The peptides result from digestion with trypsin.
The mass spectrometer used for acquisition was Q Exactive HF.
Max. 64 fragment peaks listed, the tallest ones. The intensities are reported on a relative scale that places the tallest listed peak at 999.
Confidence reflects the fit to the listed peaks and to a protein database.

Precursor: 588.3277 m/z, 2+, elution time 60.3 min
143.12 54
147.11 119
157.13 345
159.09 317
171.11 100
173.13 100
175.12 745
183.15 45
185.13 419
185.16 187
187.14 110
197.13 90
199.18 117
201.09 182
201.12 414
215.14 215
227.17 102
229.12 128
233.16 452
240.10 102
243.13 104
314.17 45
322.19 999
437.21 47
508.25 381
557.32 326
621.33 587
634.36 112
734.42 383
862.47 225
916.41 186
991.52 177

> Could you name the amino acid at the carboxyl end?
Arginine, written R.

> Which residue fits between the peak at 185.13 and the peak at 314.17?
Measured gap 129.04 versus residue mass 129.04: a match to glutamate (E).

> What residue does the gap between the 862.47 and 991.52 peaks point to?
Between the peaks lies a gap of 129.05, matching glutamate (E), for which the residue mass is 129.04.

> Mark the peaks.
mz,ion
175.12,y1 +R
322.19,y2 +F
437.21,y3 +D
508.25,y4 +A
621.33,y5 +L
734.42,y6 +L
862.47,y7 +Q
991.52,y8 +E
185.13,b2 +LA
314.17,b3 +E
157.13,a2
199.18,internal LL-28
201.09,internal AE
227.17,internal LL

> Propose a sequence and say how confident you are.
LAEQLLADFR, very strong, 99%

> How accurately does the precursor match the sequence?
Calculation gives m/z 588.3246, hence an error of +5.3 ppm.

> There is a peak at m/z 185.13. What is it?
The peak at m/z 185.13 is assigned to b2, which represents the first 2 residues (LA), charge 1+.

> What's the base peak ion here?
m/z 322.19 is assigned as y2, that is, the last 2 residues (FR), charge 1+.